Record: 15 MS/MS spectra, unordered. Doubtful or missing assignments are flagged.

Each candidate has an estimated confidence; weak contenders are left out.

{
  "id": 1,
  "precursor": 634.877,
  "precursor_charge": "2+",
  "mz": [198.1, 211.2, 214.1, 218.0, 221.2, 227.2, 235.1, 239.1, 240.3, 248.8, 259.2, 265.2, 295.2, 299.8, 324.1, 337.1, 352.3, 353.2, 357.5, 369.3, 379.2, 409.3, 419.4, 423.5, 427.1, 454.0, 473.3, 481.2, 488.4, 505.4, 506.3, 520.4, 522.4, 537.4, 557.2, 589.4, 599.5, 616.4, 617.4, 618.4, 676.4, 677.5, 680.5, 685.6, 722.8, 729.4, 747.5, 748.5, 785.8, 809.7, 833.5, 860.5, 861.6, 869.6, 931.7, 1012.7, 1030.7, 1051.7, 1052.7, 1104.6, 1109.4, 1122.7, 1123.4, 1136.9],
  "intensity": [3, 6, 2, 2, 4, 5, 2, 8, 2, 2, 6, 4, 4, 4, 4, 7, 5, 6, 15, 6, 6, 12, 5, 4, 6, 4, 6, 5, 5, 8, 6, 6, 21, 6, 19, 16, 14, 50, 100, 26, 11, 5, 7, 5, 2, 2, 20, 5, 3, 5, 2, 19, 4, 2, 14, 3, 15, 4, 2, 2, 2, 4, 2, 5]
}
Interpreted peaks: 522.4 [b5]; 747.5 [y7]; 860.5 [y8]; 589.4 [y5]; 1030.7 [y10]; 931.7 [y9]; 409.3 [b4]; 676.4 [y6]; 239.1 [b2]; 680.5 [b7]; 211.2 [a2]; 748.5 [y7 M+1]; 677.5 [y6 M+1]; 1122.7 [b11]; 221.2 [b2-H2O]; 861.6 [y8 M+1]; 1051.7 [b10]; 1012.7 [y10-H2O]; 218.0 [y2]; 729.4 [y7-H2O]; 1104.6 [b11-H2O]; 1052.7 [b10 M+1]
Best candidate: (+26)-VLVALASEELAK 85%
Backbone bonds with an ion: 8 of 11 | Protein's organism: Homo sapiens | Order not fixed by the main ion series: V1-L2, E8-L10

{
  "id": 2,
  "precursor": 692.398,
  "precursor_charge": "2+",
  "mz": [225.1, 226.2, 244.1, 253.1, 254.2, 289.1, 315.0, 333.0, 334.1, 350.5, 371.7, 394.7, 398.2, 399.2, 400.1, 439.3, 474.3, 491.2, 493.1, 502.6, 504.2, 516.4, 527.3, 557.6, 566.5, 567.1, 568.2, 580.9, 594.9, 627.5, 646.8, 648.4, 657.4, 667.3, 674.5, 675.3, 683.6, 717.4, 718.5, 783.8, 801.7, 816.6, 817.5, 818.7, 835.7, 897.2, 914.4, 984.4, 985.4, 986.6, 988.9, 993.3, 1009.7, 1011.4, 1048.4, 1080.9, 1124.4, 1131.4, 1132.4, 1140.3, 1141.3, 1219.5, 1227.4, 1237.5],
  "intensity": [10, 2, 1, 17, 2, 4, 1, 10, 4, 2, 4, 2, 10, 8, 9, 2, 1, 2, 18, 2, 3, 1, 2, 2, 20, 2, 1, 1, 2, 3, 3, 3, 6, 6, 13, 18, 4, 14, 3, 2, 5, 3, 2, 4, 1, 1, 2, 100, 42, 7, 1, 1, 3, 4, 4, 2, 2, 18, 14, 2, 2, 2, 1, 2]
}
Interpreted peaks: 984.4 [y9]; 985.4 [y9 M+1]; 566.5 [y10++]; 1131.4 [y10]; 493.1 [y9++]; 253.1 [b2]; 1132.4 [y10 M+1]; 717.4 [y6]; 225.1 [a2]; 400.1 [b3]; 667.3 [b6]; 1011.4 [b9]; 718.5 [y6 M+1]; 1237.5 [b11]; 1219.5 [b11-H2O]
Best candidate: (+26)-LLFPAVDDNLLK 85%
Backbone bonds with an ion: 5 of 11 | Protein's organism: Homo sapiens | Order not fixed by the main ion series: L1-L2, P4-V6, D7-N9

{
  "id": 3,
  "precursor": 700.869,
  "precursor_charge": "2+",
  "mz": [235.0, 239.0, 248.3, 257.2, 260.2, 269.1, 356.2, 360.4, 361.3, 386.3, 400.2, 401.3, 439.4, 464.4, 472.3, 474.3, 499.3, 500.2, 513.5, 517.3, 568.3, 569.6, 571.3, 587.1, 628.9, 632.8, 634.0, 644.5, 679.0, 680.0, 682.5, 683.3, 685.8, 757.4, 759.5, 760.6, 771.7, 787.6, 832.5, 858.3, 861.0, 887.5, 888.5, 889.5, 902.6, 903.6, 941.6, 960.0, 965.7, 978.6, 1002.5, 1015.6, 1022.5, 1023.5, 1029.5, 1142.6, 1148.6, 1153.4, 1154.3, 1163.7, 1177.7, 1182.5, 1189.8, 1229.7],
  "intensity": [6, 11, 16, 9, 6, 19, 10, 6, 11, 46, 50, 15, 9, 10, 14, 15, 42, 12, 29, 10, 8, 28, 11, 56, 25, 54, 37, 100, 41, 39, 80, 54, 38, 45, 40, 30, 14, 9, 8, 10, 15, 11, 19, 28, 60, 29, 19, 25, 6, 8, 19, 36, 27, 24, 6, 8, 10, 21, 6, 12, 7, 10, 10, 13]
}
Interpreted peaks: 644.5 [y6]; 400.2 [b3]; 757.4 [b6]; 759.5 [y7]; 513.5 [b4]; 1022.5 [b9-H2O]; 888.5 [y8]; 941.6 [b8]; 248.3 [y2]; 401.3 [b3 M+1]; 361.3 [y3]; 1148.6 [y10]; 235.0 [b2-H2O]
Best candidate: (+26)-PEFLEDPSVLTK 85%
Backbone bonds with an ion: 8 of 11 | Protein's organism: Homo sapiens | Order not fixed by the main ion series: P1-E2, P7-S8, T11-K12

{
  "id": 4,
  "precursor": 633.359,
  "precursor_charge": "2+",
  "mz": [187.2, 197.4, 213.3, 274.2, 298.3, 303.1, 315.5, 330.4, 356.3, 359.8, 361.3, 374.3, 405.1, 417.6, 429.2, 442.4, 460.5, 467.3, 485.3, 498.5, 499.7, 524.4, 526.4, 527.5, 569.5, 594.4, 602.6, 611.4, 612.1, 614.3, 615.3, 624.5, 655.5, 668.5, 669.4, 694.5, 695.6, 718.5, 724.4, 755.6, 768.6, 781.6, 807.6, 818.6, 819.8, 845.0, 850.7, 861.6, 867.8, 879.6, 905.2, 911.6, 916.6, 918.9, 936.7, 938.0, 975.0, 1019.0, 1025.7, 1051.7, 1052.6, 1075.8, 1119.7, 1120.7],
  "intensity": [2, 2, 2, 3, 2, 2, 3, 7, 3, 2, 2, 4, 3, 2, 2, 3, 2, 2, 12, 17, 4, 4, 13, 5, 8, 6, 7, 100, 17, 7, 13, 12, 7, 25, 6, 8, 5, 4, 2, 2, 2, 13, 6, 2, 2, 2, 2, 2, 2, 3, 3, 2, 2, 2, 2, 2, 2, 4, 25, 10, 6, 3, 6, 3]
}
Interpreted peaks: 611.4 [y5]; 1025.7 [y9]; 668.5 [y6]; 498.5 [y4]; 781.6 [y7]; 485.3 [b4]; 624.5 [parent-H2O++]; 655.5 [b6]; 669.4 [y6 M+1]; 1119.7 [b10]; 594.4 [y5-NH3]; 499.7 [y4 M+1]; 356.3 [b3]; 467.3 [b4-H2O]; 361.3 [y3]; 768.6 [b7]; 213.3 [a2]
Best candidate: (+26)-TLDELGIHLTK 60%

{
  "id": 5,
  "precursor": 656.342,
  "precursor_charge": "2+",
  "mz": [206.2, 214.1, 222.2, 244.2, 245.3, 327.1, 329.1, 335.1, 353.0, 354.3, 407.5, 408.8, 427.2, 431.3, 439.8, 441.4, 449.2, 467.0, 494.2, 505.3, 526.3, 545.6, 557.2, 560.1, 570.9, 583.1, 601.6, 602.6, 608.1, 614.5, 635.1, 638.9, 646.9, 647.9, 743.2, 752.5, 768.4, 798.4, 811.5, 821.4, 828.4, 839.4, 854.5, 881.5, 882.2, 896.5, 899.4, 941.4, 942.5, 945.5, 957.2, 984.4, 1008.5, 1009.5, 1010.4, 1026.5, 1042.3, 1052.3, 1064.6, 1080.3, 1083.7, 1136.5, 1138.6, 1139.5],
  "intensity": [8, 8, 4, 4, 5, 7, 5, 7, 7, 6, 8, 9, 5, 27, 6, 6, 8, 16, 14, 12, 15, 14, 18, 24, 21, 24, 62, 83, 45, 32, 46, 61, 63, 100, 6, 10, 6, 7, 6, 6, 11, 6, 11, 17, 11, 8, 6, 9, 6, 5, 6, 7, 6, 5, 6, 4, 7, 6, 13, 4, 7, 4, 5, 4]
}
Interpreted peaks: 646.9 [parent-H2O++]; 608.1 [y9++]; 431.3 [y3]; 560.1 [y4]; 881.5 [b7]; 467.0 [b4]; 505.3 [b8++]; 828.4 [y6-NH3]; 752.5 [b6]; 941.4 [y7-NH3]; 449.2 [b4-H2O]; 354.3 [b3]; 942.5 [y7-NH3 M+1]
Best candidate: (+26)-AQQLREEQQR 80%

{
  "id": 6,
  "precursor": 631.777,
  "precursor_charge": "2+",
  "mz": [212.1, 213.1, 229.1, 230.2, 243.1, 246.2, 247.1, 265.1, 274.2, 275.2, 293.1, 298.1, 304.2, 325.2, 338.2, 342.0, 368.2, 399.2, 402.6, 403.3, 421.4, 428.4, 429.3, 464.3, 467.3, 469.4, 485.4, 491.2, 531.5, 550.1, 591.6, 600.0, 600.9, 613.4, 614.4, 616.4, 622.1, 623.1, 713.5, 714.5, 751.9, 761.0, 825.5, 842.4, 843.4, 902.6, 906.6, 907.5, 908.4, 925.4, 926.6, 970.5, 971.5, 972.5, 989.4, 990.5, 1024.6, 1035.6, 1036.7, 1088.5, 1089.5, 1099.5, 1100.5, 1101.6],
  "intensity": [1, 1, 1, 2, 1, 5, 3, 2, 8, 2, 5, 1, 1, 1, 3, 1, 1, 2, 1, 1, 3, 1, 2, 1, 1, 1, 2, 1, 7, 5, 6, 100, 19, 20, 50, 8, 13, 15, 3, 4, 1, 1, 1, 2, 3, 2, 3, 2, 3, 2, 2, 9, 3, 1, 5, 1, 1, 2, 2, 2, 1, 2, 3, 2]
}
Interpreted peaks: 623.1 [parent-H2O++]; 970.5 [y7]; 274.2 [y2]; 293.1 [b2]; 989.4 [b7]; 843.4 [b6-NH3]; 421.4 [b3]; 1099.5 [y8]; 990.5 [b7 M+1]
Best candidate: (+26)-HEQEYM(ox)EVR 85%
Backbone bonds with an ion: 4 of 8 | Protein's organism: Homo sapiens | Order not fixed by the main ion series: E4-E7, V8-R9

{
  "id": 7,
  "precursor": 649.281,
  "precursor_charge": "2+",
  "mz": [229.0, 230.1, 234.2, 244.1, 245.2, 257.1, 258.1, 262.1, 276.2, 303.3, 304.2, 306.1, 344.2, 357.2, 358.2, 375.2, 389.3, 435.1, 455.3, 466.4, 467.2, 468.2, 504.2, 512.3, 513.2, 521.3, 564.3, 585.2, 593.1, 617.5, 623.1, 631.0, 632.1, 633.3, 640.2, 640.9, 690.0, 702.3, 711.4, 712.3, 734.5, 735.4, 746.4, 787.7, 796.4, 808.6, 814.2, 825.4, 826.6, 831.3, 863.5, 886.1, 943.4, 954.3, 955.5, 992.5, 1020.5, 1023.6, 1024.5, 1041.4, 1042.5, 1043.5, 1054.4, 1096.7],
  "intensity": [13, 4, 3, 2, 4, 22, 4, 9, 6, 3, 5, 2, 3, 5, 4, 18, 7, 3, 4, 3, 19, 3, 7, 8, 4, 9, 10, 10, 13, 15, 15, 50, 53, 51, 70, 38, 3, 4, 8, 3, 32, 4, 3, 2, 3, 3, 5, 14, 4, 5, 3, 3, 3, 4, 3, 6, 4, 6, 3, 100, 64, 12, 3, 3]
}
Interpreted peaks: 1041.4 [y8]; 640.2 [parent-H2O++]; 1042.5 [y8 M+1]; 257.1 [b2]; 467.2 [y3]; 825.4 [y6]; 229.0 [a2]; 593.1 [y9++]; 521.3 [y8++]; 711.4 [y5]; 831.3 [b7]; 304.2 [y2]; 455.3 [b4-H2O]; 826.6 [y6 M+1]; 954.3 [y7]; 702.3 [b6]; 468.2 [y3 M+1]; 344.2 [b3]; 712.3 [y5 M+1]
Best candidate: LE(me)SENDEYER 90%
Backbone bonds with an ion: 8 of 9 | Protein's organism: Homo sapiens | Order not fixed by the main ion series: E9-R10

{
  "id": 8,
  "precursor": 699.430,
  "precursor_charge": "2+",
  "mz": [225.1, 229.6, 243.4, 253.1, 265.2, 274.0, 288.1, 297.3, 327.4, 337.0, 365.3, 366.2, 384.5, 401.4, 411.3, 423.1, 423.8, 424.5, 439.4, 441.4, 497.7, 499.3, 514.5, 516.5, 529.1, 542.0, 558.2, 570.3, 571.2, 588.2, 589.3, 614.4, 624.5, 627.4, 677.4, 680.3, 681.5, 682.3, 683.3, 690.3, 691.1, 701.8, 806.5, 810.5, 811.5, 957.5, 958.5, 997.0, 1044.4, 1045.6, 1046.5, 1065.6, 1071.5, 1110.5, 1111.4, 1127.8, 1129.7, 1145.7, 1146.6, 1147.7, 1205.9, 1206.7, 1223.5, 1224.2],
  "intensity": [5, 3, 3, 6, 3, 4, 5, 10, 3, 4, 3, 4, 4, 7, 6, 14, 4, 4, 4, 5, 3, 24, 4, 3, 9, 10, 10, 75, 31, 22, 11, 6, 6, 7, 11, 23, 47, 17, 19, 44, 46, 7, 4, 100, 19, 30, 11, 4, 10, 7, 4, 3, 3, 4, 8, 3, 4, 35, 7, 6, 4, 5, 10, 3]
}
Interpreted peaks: 810.5 [y7]; 570.3 [b5-H2O]; 690.3 [parent-H2O++]; 1145.7 [y10]; 571.2 [b5-H2O M+1]; 957.5 [y8]; 680.3 [y6-NH3]; 588.2 [b5]; 811.5 [y7 M+1]; 683.3 [b6-H2O]; 423.1 [b4-H2O]; 589.3 [b5 M+1]; 958.5 [y8 M+1]; 1044.4 [y9]; 1223.5 [b11]; 529.1 [y4]; 1146.6 [y10 M+1]; 401.4 [y3]; 253.1 [b2]; 225.1 [a2]; 441.4 [b4]; 1206.7 [b11-NH3]; 288.1 [y2]; 1110.5 [b10]
Best candidate: (+26)-LLTSFLPAQLLR 80%

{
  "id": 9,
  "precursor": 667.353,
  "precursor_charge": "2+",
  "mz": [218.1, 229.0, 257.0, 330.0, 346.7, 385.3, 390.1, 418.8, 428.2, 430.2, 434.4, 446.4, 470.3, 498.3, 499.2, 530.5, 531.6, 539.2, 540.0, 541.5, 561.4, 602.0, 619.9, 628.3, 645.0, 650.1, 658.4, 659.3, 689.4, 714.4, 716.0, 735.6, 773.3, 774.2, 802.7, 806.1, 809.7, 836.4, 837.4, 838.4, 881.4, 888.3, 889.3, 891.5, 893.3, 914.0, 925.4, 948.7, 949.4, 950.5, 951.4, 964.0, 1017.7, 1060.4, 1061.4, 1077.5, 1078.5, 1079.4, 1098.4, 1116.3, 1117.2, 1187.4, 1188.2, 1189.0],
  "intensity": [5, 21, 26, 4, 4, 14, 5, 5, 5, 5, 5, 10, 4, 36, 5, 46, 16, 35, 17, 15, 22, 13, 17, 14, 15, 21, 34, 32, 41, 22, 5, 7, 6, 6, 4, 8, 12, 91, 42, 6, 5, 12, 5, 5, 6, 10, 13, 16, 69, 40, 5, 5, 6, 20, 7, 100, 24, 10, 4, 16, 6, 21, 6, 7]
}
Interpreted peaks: 1077.5 [y9]; 836.4 [y7]; 949.4 [y8]; 530.5 [y9-H2O++]; 837.4 [y7 M+1]; 689.4 [y6]; 950.5 [y8 M+1]; 498.3 [b4]; 539.2 [y9++]; 658.4 [parent-H2O++]; 257.0 [b2]; 1078.5 [y9 M+1]; 561.4 [y5]; 1187.4 [b10]; 229.0 [a2]; 1116.3 [b9]; 628.3 [b5-NH3]; 385.3 [b3]; 602.0 [y10-H2O++]; 888.3 [b7]; 446.4 [y4]; 773.3 [b6]; 1188.2 [b10 M+1]; 1117.2 [b9 M+1]; 428.2 [y4-H2O]; 218.1 [y2]; 889.3 [b7 M+1]; 499.2 [b4 M+1]; 418.8 [y7++]; 470.3 [a4]; 1098.4 [b9-H2O]
Best candidate: LE(me)QLFQDEVAK 85%
Backbone bonds with an ion: 8 of 10 | Protein's organism: Homo sapiens | Order not fixed by the main ion series: L1-E2, E8-V9

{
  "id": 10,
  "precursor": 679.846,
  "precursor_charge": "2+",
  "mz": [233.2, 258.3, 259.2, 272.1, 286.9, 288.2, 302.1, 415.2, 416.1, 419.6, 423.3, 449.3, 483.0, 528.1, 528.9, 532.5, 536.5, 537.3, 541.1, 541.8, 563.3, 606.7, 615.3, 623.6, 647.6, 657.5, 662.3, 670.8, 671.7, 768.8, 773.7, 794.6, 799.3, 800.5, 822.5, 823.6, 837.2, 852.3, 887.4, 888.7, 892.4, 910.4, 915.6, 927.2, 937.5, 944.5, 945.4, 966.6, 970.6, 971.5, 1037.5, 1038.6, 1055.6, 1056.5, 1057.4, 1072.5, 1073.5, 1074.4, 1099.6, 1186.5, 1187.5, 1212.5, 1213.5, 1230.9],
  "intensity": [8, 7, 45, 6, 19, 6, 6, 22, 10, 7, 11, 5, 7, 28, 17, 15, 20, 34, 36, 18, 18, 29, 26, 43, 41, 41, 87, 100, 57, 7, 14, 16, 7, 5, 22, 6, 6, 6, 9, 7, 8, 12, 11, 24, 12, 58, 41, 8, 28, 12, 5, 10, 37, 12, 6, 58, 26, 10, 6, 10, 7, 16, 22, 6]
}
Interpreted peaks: 670.8 [parent-H2O++]; 944.5 [y8]; 1072.5 [y9]; 259.2 [a2]; 945.4 [y8 M+1]; 537.3 [y4]; 606.7 [b10++]; 1073.5 [y9 M+1]; 415.2 [b3]; 822.5 [b7]; 1212.5 [b10]; 423.3 [y3]; 887.4 [y7]; 258.3 [y2-H2O]; 823.6 [b7 M+1]
Best candidate: (+26)-IFQGNVHNFEK 25%

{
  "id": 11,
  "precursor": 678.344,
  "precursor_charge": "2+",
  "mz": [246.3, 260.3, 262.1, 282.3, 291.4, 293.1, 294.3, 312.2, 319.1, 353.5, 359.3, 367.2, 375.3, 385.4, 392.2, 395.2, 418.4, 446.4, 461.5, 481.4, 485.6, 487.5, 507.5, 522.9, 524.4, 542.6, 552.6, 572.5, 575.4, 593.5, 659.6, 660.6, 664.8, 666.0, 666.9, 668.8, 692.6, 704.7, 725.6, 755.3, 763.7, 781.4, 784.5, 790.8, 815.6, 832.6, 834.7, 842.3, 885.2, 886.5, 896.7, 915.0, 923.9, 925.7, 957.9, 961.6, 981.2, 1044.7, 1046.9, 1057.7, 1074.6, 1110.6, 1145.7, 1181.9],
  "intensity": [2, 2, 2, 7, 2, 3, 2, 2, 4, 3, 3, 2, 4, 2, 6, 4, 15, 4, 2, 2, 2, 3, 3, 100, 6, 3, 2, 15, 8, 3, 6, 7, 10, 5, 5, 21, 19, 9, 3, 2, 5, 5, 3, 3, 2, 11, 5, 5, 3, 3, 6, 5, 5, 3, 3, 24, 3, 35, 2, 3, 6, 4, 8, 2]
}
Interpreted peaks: 961.6 [y8]; 832.6 [y7]; 1145.7 [y10]; 575.4 [y5]; 282.3 [b3]; 524.4 [b5]; 1074.6 [y9]; 375.3 [y3]; 446.4 [y4]; 1110.6 [b10]; 1057.7 [y9-NH3]; 246.3 [y2]
Best candidate: (+26)-LAALEQEEAEAR 85%
Backbone bonds with an ion: 8 of 11 | Protein's organism: Homo sapiens | Order not fixed by the main ion series: L1-A2, Q6-E7, A11-R12

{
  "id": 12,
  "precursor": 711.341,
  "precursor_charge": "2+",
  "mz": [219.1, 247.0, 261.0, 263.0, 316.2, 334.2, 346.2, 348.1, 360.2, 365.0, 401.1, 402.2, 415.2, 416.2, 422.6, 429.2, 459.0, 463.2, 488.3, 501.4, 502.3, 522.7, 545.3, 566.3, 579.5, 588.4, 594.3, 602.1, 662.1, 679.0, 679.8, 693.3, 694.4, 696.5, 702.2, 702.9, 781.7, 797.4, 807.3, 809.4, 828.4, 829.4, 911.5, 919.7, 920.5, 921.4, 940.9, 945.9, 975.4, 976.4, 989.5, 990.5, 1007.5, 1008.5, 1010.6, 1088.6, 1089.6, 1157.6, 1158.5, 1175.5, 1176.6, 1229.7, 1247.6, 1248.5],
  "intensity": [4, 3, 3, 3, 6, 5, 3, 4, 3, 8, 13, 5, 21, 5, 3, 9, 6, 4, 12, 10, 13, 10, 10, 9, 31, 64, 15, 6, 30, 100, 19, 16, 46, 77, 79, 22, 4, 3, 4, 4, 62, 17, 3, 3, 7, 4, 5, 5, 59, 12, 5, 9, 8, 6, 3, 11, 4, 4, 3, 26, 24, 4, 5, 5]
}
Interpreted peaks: 702.2 [parent-H2O++]; 588.4 [y10++]; 828.4 [y7]; 975.4 [y8]; 579.5 [y10-H2O++]; 662.1 [y11++]; 1175.5 [y10]; 1176.6 [y10 M+1]; 415.2 [y3]; 829.4 [y7 M+1]; 594.3 [b5]; 502.3 [y4]; 488.3 [y8++]; 976.4 [y8 M+1]; 1088.6 [y9]; 566.3 [a5]; 429.2 [b4-H2O]; 1007.5 [b9]; 920.5 [b8]; 316.2 [b3-H2O]; 1008.5 [b9 M+1]; 334.2 [b3]; 416.2 [y3 M+1]; 1247.6 [b11]; 989.5 [b9-H2O]; 921.4 [b8 M+1]; 1157.6 [y10-H2O]; 1229.7 [b11-H2O]; 219.1 [a2]; 1089.6 [y9 M+1]; 247.0 [b2]
Best candidate: VFSLM(ox)DPNSPE(me)R 90%
Backbone bonds with an ion: 8 of 11 | Protein's organism: Homo sapiens | Order not fixed by the main ion series: D6-N8, P10-E11

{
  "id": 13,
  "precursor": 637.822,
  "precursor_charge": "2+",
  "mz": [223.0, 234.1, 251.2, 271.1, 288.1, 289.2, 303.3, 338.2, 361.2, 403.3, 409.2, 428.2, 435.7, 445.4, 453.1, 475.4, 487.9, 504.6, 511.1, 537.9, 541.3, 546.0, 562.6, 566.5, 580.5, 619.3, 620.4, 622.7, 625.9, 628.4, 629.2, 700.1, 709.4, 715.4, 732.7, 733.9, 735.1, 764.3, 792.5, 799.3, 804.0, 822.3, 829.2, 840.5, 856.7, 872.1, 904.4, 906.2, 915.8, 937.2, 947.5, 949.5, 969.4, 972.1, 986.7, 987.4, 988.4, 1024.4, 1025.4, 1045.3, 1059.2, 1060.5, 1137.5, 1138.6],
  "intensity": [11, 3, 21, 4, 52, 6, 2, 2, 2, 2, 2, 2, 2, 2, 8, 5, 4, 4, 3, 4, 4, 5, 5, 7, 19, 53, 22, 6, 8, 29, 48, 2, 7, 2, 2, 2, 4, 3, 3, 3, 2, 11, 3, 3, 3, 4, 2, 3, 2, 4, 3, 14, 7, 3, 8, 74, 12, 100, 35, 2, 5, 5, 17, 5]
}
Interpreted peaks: 1024.4 [y8]; 987.4 [b8]; 288.1 [y2]; 1025.4 [y8 M+1]; 251.2 [b2]; 1137.5 [y9]; 988.4 [b8 M+1]; 822.3 [y6]; 223.0 [a2]; 453.1 [b4]; 709.4 [y5]; 969.4 [b8-H2O]; 546.0 [y4]; 1138.6 [y9 M+1]; 271.1 [y2-NH3]; 403.3 [y3]; 338.2 [b3]
Best candidate: HISDLYE(me)DLR 85%
Backbone bonds with an ion: 8 of 9 | Protein's organism: Homo sapiens | Order not fixed by the main ion series: L9-R10

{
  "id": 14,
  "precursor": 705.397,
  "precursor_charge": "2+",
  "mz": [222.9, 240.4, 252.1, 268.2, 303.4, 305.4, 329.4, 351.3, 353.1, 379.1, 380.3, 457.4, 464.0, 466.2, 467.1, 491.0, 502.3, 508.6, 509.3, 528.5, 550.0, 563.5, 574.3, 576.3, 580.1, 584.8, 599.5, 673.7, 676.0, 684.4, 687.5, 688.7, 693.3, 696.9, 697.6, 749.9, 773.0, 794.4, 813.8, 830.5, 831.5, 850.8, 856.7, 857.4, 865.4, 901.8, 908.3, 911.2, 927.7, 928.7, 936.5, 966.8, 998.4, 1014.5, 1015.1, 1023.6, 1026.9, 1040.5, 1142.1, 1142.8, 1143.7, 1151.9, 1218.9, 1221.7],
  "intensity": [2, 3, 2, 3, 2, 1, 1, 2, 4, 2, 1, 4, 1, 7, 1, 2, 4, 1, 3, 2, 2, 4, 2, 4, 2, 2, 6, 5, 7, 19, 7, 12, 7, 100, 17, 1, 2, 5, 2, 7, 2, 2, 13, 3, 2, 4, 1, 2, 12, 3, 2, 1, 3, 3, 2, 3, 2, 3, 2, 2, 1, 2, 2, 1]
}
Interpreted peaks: none
Best candidate: unidentified

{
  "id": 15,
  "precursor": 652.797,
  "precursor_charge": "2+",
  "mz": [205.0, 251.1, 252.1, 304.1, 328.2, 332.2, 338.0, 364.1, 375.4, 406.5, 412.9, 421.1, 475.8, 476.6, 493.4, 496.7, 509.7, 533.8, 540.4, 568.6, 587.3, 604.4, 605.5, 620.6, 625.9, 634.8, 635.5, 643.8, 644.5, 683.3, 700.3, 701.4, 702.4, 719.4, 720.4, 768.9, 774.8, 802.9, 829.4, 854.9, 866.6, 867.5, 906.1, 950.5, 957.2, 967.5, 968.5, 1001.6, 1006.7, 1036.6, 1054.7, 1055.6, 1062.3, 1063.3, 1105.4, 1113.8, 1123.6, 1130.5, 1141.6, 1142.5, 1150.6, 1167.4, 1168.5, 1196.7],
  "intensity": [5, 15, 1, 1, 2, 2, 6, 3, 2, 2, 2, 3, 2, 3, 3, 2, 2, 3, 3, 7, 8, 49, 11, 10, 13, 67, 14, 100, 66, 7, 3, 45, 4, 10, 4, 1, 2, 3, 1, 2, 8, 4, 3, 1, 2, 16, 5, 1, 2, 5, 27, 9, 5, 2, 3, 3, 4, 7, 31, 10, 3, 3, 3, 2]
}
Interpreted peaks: 643.8 [parent-H2O++]; 604.4 [y5]; 701.4 [b6]; 1141.6 [y10]; 1054.7 [y9]; 967.5 [y8]; 251.1 [b2]; 605.5 [y5 M+1]; 719.4 [y6]; 1142.5 [y10 M+1]; 1055.6 [y9 M+1]; 587.3 [y5-NH3]; 1130.5 [b10]; 683.3 [b6-H2O]; 338.0 [b3]; 1036.6 [y9-H2O]; 968.5 [y8 M+1]; 1123.6 [y10-H2O]; 720.4 [y6 M+1]; 829.4 [b7]
Best candidate: (+26)-HSSTFDQTAER 85%
Backbone bonds with an ion: 7 of 10 | Protein's organism: Homo sapiens | Order not fixed by the main ion series: T4-F5, T8-E10

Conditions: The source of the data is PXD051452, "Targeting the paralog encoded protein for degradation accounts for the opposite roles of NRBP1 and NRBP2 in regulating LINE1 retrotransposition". Species sampled: Homo sapiens. The study asks how the paralogous pseudokinases NRBP1 and NRBP2 regulate LINE1 retrotransposition. Endogenous NRBP1/2 was immunoprecipitated from MCF-7 cells with an antibody recognising both proteins and compared with a normal rabbit IgG control, in three replicates, to define the interactome. Protein digestion was performed with trypsin. Fragment m/z values are accurate only to about 0.5.